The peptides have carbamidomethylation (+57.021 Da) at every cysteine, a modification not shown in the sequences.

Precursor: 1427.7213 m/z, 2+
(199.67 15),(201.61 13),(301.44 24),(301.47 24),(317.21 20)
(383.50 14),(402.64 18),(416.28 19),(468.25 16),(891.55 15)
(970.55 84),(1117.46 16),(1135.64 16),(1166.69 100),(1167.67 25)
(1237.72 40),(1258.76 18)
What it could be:
* ATFNPSQDQCNIQLAPVPEIQSVAVK (confidence 0.60)
* none of these (confidence 0.40)
Labelled peaks:
* 317.21 = y3
* 416.28 = y4
* 970.55 = y9

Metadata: The biological material was derived from Sus scrofa domesticus. The digesting enzyme was trypsin. Instrument = Q Exactive HF; fragmentation = HCD.